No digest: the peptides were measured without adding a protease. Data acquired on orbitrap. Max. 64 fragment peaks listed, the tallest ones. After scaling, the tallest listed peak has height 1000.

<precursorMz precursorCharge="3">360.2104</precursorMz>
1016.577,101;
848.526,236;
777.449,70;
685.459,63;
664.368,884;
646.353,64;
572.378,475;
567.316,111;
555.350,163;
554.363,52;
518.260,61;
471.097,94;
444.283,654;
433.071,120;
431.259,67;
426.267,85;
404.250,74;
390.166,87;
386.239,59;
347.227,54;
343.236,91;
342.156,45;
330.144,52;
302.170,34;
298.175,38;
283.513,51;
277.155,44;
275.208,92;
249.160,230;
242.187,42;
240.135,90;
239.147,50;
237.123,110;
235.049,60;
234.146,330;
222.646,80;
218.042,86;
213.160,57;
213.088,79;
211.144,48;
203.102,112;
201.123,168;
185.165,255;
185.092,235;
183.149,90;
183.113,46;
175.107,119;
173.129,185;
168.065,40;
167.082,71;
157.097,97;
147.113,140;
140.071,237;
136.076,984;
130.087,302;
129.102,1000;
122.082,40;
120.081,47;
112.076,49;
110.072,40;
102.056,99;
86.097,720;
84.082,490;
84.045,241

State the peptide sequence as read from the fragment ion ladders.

Taking the precursor at m/z 360.2104 with its charge of 3+, we get a neutral mass of 1077.609 Da.

y series, C-terminal residue first, counted from water plus a proton (19.018):
y1 147.113: +128.095 = K
y2 275.208: +128.095 = K
y3 404.250: +129.042 = E
y4 567.316: +163.066 = Y
y5 664.368: +97.052 = P
y6 777.449: +113.081 = L/I
From the final y ion to the full peptide (MH+): 301.17 = a gap that this step does not resolve

b ladder from the N-terminus, baseline proton = 1.007:
b2 203.102: +202.095 = maybe A + M, or C + V, or T + T; order not shown
b3 302.170: +99.068 = V

Combined: <202.095>VLPYEKK. These steps give only the mass of each gap. Mass does not tell L from I, so L stands for either.

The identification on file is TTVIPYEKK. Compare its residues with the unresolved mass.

TT accounts for the 202.095 gap (calc. 202.095).
Peptide mass: 1077.607 Da (calculated).

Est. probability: 0.99
Ions assigned: 147.113 y1+, 275.208 y2+, 404.250 y3+, 567.316 y4+, 664.368 y5+, 777.449 y6+, 203.102 b2+, 302.170 b3+, 129.102 y1-H2O+, 130.087 y1-NH3+, 386.239 y3-H2O+, 646.353 y5-H2O+, 185.092 b2-H2O+, 175.107 a2+, 390.166 internal PYE, 518.260 internal PYEK, 84.045 immonium E-H2O, 84.082 immonium K-NH3, 86.097 immonium L/I, 102.056 immonium E, 136.076 immonium Y